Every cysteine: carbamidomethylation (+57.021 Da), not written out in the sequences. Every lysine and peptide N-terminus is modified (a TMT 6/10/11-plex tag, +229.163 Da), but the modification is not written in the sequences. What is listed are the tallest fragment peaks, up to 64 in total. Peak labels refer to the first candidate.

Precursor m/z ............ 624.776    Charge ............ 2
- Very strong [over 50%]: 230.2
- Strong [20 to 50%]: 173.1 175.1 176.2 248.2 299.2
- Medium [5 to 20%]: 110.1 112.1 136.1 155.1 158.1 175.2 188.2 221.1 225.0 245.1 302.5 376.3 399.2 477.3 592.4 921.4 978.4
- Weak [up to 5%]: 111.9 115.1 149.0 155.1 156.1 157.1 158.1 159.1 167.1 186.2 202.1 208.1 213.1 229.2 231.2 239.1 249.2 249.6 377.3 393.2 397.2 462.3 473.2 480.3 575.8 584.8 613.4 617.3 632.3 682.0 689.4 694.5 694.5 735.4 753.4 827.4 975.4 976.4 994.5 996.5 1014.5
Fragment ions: [(175.1, "y1 +R"), (376.3, "y3 +NS"), (477.3, "y4 +T"), (592.4, "y5 +D"), (689.4, "y6 +P"), (397.2, "b1 +S(ph)"), (158.1, "y1-17"), (245.1, "y2-17"), (230.2, "y4-18^2+"), (462.3, "b2-98"), (976.4, "b7-98"), (136.1, "imm. Y"), (377.3, "y3 isotope")]
Best hit: S(ph)YPDTNSR [confident, 99%]
Molecular formula: C46[13C]4H79N13[15N]O21P | Calculated monoisotopic mass: 1247.5386 Da | Share of listed intensity explained: 38% | Bonds covered: 6 of 7 | Measured neutral mass: 1247.537 Da

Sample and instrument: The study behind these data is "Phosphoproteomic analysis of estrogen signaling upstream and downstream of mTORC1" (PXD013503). The sample analysed here came from Homo sapiens. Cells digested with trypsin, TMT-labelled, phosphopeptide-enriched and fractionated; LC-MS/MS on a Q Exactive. Instrument | Q Exactive. The fragment scans are low resolution (about ±0.5 m/z).